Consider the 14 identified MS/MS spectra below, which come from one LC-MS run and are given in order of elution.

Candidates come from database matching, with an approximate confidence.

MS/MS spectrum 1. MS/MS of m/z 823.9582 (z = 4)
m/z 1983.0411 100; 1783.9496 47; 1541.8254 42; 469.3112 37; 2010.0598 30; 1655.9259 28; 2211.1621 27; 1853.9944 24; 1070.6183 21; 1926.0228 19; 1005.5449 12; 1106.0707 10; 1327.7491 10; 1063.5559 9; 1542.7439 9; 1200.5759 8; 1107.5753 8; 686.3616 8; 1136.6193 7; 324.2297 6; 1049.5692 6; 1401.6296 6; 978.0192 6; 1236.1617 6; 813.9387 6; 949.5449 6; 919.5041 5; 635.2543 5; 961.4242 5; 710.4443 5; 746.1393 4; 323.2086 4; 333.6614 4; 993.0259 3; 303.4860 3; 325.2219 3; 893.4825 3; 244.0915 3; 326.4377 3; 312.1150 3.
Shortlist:
* TIIATPILAEFLGDYSFIEKPIEYVPPKK, strong
PTMs: none | Monoisotopic mass: 3291.8047 Da | Mass error: -0.3 ppm | Protein match: Translation elongation factor EF1B gamma (CAM1, A0A1D8PKC3) | Taxon: Candida albicans | Measured neutral mass: 3291.804 Da
Annotated peaks: 323.21: PPK internal | 324.23: PIL internal | 469.31: y4 | 710.44: b7 | 919.50: y15²⁺ | 1005.54: y17²⁺ | 1049.57: b28³⁺ | 1070.62: y9 | 1327.75: y11 | 2010.06: y17
Probably co-isolated: FRAPEALFRPADLGLEAAGIDQTTFNSIM[Oxidation]K (4+, m/z 824.67): 1541.83: b14 | 1783.95: b16 | 1926.02: b18 | 1983.04: b19

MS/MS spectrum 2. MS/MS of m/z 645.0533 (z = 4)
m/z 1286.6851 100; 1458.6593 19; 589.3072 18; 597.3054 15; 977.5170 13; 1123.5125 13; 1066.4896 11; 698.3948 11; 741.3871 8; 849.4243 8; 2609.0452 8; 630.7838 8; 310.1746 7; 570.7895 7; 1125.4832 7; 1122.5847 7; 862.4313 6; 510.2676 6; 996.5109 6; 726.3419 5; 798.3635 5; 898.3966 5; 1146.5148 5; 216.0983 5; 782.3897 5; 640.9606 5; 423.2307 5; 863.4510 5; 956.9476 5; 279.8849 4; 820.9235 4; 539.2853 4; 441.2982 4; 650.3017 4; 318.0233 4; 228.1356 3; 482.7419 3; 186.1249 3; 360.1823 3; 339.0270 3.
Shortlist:
* VKAEQGQYSQPTHGPAGDESSFTR, strong
PTMs: none | Monoisotopic mass: 2576.1892 Da | Mass error: -2.0 ppm | Protein match: Protein SUR7 (SUR7, Q5A4M8) | Taxon: Candida albicans | Measured neutral mass: 2576.184 Da
Annotated peaks: 423.23: y3 | 510.27: y4 | 539.29: b5-NH3 | 597.31: y5 | 630.78: y12²⁺ | 726.34: y6 | 741.39: b7 | 898.40: y8 | 1066.49: y10 | 1123.51: y11 | 1458.66: y14

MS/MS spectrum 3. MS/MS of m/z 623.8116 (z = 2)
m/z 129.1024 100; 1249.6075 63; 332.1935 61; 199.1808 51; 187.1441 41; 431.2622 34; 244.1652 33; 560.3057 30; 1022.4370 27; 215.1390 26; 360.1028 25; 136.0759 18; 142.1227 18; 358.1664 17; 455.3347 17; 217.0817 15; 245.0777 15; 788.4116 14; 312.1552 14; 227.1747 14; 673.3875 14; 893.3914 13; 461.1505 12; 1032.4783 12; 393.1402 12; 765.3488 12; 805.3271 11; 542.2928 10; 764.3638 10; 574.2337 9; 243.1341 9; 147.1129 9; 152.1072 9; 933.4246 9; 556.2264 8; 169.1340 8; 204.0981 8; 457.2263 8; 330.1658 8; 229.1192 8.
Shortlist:
* LTDEDIEVKGQ, very strong
PTMs: none | Monoisotopic mass: 1245.6089 Da | Mass error: -0.2 ppm | Protein match: WKF domain-containing protein (CAALFM_C307600WA, Q5ADW1) | Taxon: Candida albicans | Measured neutral mass: 1245.609 Da
Annotated peaks: 187.14: a2 | 204.10: y2 | 215.14: b2 | 312.16: b3-H2O | 330.17: b3 | 332.19: y3 | 360.10: DED internal | 431.26: y4 | 457.23: DIEV internal | 461.15: TDED internal | 542.29: y5-H2O | 556.23: b5-H2O | 560.31: y5 | 574.23: b5 | 673.39: y6 | 788.41: y7 | 1032.48: y9

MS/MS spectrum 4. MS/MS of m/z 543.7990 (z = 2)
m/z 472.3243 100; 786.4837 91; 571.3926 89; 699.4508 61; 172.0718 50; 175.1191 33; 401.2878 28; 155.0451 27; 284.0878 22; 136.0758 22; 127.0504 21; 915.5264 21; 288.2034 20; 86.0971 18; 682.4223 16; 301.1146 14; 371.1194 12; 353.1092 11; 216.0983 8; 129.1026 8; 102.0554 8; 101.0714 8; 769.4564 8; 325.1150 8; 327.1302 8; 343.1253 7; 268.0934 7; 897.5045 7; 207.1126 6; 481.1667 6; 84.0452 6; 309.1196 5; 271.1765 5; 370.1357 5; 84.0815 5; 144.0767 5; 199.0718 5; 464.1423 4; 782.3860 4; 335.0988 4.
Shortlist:
* GNESQVALIR, very strong
PTMs: none | Monoisotopic mass: 1085.5829 Da | Mass error: +0.5 ppm | Protein match: 14-3-3 protein homolog (BMH1, O42766) | Taxon: Candida albicans | Measured neutral mass: 1085.583 Da
Annotated peaks: 84.05: E-H2O immonium | 86.10: L/I immonium | 101.07: Q immonium | 102.06: E immonium | 144.08: a2 | 155.05: b2-NH3 | 172.07: b2 | 175.12: y1 | 216.10: SQ internal | 271.18: y2-NH3 | 284.09: b3-NH3 | 288.20: y2 | 301.11: b3 | 370.14: b4-H2O | 371.12: b4-NH3 | 401.29: y3 | 472.32: y4 | 571.39: y5 | 682.42: y6-NH3 | 699.45: y6 | 769.46: y7-NH3 | 786.48: y7 | 915.53: y8

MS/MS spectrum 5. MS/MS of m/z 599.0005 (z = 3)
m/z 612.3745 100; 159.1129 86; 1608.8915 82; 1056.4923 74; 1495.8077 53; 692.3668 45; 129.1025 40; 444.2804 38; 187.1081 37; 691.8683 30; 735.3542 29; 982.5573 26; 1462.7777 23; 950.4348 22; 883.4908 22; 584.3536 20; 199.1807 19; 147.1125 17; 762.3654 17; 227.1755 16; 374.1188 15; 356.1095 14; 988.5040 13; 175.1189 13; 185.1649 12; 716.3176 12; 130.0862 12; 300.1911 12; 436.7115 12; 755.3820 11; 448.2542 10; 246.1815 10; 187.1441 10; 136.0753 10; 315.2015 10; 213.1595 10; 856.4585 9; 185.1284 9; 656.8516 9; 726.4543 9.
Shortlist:
* SVLLANSQVKDHAWVK, very strong
PTMs: none | Monoisotopic mass: 1793.9788 Da | Mass error: +0.5 ppm | Protein match: Mannose-1-phosphate guanyltransferase (MPG1, O93827) | Taxon: Candida albicans | Measured neutral mass: 1793.980 Da
Annotated peaks: 129.10: y1-H2O | 130.09: y1-NH3 | 147.11: y1 | 159.11: a2 | 187.11: b2 | 246.18: y2 | 300.19: b3 | 691.87: y12²⁺ | 692.37: y12²⁺ 13C | 755.38: y6 | 883.49: y7 | 982.56: y8 | 1495.81: y13 | 1608.89: y14

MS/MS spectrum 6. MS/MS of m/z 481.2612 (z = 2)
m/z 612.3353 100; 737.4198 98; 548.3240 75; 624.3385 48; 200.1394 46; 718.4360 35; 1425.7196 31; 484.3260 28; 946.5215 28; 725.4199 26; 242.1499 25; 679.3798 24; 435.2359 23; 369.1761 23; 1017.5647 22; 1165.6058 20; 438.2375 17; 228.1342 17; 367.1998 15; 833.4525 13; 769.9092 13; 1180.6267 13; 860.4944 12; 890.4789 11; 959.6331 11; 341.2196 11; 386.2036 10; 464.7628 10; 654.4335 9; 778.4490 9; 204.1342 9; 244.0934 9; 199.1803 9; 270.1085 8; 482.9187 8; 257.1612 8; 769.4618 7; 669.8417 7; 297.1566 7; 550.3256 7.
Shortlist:
* AGDGLLM[Oxidation]IR, very strong
PTMs: oxidation on M7 | Monoisotopic mass: 960.5063 Da | Mass error: +1.7 ppm | Measured neutral mass: 960.508 Da
Annotated peaks: 244.09: b3 | 435.24: y3 | 484.33: y4-CH4SO | 548.32: y4 | 654.43: y6-CH4SO | 718.44: y6 | 769.46: y7-CH4SO | 833.45: y7 | 890.48: y8

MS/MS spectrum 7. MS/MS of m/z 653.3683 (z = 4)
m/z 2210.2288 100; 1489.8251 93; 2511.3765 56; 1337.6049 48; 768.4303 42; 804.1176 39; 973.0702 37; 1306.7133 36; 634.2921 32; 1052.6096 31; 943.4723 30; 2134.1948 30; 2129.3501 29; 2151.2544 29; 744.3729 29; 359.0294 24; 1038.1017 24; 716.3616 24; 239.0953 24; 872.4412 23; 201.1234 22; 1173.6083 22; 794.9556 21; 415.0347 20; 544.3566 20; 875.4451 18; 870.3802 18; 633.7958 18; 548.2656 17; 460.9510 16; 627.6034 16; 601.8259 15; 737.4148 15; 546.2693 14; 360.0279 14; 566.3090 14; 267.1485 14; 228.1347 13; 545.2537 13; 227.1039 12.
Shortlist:
* VTSLHELNKVIFRDQASQALGKR, strong
PTMs: none | Monoisotopic mass: 2609.4402 Da | Mass error: +1.5 ppm | Protein match: Mitochondrial thiamine pyrophosphate carrier 1 (YHM1, A0A1D8PPR4) | Taxon: Candida albicans | Measured neutral mass: 2609.444 Da
Annotated peaks: 201.12: b2 | 544.36: y5 | 737.41: y19³⁺ | 794.96: y14²⁺ | 804.12: y21³⁺ | 1489.83: y13 | 2210.23: y19 | 2511.38: y22

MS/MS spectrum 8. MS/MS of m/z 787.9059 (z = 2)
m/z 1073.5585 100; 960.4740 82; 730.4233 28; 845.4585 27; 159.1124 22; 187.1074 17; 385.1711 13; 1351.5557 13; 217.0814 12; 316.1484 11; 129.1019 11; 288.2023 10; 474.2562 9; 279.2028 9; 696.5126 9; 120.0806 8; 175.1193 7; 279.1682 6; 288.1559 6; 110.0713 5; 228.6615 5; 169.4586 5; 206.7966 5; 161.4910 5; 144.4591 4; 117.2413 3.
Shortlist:
* SVTDVIDDNQTVLR, very strong
PTMs: none | Monoisotopic mass: 1573.7948 Da | Mass error: +1.6 ppm | Protein match: Transcription factor TFIIIC subunit (CAALFM_C701650WA, A0A1D8PQW6) | Taxon: Candida albicans | Measured neutral mass: 1573.797 Da
Annotated peaks: 159.11: a2 | 175.12: y1 | 187.11: b2 | 217.08: TD internal | 288.16: b3 | 288.20: y2 | 316.15: VTD internal | 385.17: b4-H2O | 730.42: y6 | 845.46: y7 | 960.47: y8 | 1073.56: y9

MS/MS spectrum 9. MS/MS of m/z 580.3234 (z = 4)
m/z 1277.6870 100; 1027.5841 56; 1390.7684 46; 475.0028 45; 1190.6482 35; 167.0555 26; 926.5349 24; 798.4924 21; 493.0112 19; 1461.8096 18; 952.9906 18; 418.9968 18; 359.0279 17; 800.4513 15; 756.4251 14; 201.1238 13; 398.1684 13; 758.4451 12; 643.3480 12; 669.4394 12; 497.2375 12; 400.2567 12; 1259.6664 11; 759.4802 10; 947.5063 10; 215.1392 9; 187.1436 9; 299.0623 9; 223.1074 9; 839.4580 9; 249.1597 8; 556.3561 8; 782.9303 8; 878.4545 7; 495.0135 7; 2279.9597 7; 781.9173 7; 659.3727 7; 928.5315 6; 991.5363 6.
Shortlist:
* AKIADSGLTALSYTQELRPGVK, very strong
PTMs: none | Monoisotopic mass: 2317.2642 Da | Mass error: +0.1 ppm | Protein match: Mitochondrial outer membrane protein porin (POR1, P83781) | Taxon: Candida albicans | Measured neutral mass: 2317.264 Da
Annotated peaks: 187.14: LT-CO internal | 201.12: LS internal | 215.14: LT internal | 400.26: y4 | 556.36: y5 | 643.35: b7 | 669.44: y6 | 756.43: b8 | 781.92: y14²⁺ | 798.49: y7 | 839.46: b9-H2O | 926.53: y8 | 1027.58: y9 | 1190.65: y10 | 1259.67: y11-H2O | 1277.69: y11 | 1390.77: y12 | 1461.81: y13

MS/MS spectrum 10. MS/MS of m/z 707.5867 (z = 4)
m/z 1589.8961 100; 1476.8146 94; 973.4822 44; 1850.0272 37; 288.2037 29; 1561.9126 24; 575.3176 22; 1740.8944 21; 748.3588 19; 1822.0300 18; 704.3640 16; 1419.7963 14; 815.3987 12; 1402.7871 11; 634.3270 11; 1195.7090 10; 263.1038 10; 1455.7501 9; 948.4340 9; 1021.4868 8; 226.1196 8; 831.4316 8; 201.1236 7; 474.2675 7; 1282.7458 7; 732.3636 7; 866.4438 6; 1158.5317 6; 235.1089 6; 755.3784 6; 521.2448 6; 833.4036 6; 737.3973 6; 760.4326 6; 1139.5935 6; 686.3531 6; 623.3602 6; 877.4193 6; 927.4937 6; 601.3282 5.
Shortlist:
* TEKIEMVTWKPMFEEDEETADIR, strong
PTMs: none | Monoisotopic mass: 2826.3092 Da | Mass error: +3.0 ppm | Protein match: Protein N-terminal and lysine N-methyltransferase EFM7 (EFM7, Q5A013) | Taxon: Candida albicans | Measured neutral mass: 2826.318 Da
Annotated peaks: 288.20: y2 | 474.27: y4 | 575.32: y5 | 601.33: b5 | 686.35: y6-H2O | 704.36: y6 | 732.36: b6 | 815.40: y7-H2O | 831.43: b7 | 833.40: y7 | 948.43: y8

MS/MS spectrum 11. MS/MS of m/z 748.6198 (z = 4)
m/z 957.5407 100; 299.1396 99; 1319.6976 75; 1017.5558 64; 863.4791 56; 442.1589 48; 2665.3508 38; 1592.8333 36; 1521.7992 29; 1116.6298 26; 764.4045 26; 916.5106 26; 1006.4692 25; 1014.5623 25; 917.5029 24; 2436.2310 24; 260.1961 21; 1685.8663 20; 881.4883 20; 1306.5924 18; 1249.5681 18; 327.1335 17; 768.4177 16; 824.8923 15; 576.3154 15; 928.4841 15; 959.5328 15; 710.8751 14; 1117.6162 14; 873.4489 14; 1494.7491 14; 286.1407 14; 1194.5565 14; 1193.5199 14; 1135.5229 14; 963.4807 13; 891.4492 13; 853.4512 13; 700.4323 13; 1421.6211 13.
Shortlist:
* YYDLGIEYRDQTDDKVTTDAANAILK, strong
PTMs: none | Monoisotopic mass: 2990.4509 Da | Mass error: -0.3 ppm | Protein match: Isocitrate dehydrogenase [NADP] (IDP2, A0A1D8PS79) | Taxon: Candida albicans | Measured neutral mass: 2990.450 Da
Annotated peaks: 260.20: y2 | 286.14: DLG internal | 299.14: a2 | 327.13: b2 | 442.16: b3 | 700.43: y7 | 916.51: y9 | 1017.56: y10 | 1116.63: y11 | 1685.87: y16-H2O | 2665.35: y24

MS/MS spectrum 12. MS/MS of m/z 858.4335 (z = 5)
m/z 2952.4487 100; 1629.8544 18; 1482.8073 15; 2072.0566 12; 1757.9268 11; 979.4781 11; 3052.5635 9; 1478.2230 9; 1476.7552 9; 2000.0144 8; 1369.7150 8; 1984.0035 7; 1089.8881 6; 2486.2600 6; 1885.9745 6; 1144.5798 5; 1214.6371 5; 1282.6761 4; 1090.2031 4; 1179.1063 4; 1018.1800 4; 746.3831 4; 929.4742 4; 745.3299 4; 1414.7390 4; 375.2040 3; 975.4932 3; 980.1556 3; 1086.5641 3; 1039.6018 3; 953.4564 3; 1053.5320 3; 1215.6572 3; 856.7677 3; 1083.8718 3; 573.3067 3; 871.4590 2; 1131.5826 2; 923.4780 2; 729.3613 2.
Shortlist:
* NLFSGQVLYSQVPAYHENQINQQFLSPNWQNRKPSR, strong
PTMs: none | Monoisotopic mass: 4287.1362 Da | Mass error: -1.2 ppm | Protein match: Large ribosomal subunit protein mL67 (MHR1, Q5A2A2) | Taxon: Candida albicans | Measured neutral mass: 4287.131 Da
Annotated peaks: 375.20: b3 | 729.36: b7-NH3 | 746.38: b7 | 1214.64: y30³⁺ | 1282.68: y10 | 1369.72: y11 | 1476.76: y24²⁺ | 1482.81: y12 | 1629.85: y13 | 1757.93: y14 | 1885.97: y15 | 2000.01: y16 | 2952.45: y24

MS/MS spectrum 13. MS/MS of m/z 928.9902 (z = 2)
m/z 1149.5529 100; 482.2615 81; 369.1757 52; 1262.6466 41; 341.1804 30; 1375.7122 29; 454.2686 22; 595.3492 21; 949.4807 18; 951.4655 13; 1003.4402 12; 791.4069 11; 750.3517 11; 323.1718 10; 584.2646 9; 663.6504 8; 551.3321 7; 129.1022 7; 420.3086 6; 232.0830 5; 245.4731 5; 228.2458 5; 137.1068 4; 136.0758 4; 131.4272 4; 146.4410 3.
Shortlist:
* [Gln->pyro-Glu]-QGSLLLIAESAGSYSHIK, strong
PTMs: cyclisation to pyroglutamate on the N-terminus | Monoisotopic mass: 1855.9680 Da | Mass error: -1.1 ppm | Protein match: 25S rRNA (Uracil2843-N3)-methyltransferase (CAALFM_CR01780WA, A0A1D8PS23) | Taxon: Candida albicans | Measured neutral mass: 1855.966 Da
Annotated peaks: 129.10: y1-H2O | 136.08: Y immonium | 341.18: a4 | 369.18: b4 | 454.27: a5 | 482.26: b5 | 595.35: b6 | 791.41: y7 | 949.48: y9 | 1149.55: y11 | 1262.65: y12 | 1375.71: y13

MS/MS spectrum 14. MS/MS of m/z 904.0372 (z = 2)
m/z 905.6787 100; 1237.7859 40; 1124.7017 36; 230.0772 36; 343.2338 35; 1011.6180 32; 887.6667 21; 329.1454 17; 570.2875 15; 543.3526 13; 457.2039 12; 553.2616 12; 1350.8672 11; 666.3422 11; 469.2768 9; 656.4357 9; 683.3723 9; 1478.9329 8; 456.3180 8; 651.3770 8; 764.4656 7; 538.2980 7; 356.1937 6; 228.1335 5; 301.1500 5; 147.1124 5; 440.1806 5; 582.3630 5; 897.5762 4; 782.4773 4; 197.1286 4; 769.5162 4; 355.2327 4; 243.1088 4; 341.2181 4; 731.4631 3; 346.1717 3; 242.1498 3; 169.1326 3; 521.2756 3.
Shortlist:
* DNVQLLINQILSLPVK, very strong
PTMs: none | Monoisotopic mass: 1806.0615 Da | Mass error: -0.9 ppm | Protein match: Ribosome biogenesis regulatory protein (RRS1, A0A1D8PCC8) | Taxon: Candida albicans | Measured neutral mass: 1806.060 Da
Annotated peaks: 147.11: y1 | 169.13: PV-CO internal | 197.13: PV internal | 228.13: VQ internal | 230.08: b2 | 242.15: QL internal | 243.11: NQ internal | 301.15: a3 | 329.15: b3 | 341.22: VQL internal | 343.23: y3 | 355.23: QLL internal | 356.19: INQ internal | 440.18: b4-NH3 | 456.32: y4 | 457.20: b4 | 469.28: LINQ internal | 543.35: y5 | 553.26: b5-NH3 | 570.29: b5 | 656.44: y6 | 666.34: b6-NH3 | 683.37: b6 | 769.52: y7 | 897.58: y8 | 1011.62: y9 | 1124.70: y10 | 1237.79: y11 | 1350.87: y12 | 1478.93: y13

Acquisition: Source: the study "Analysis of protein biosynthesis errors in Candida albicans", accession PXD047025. The sample analysed here came from Candida albicans. The study develops mass spectrometry and bioinformatics pipelines to detect low-level amino acid misincorporation across the Candida albicans proteome. It compares a wild-type strain with an engineered strain that misincorporates leucine at high levels at CUG codons. Each lysate was split into 8 gel fractions, and the fractions were reinjected using exclusion lists. Recorded for this sample: strain: T0; genotype: wild type; material: cells; medium: YPD; time: exponential phase (OD 1.0-1.5). For digestion, trypsin was used. The mass spectrometer used for acquisition was Q Exactive.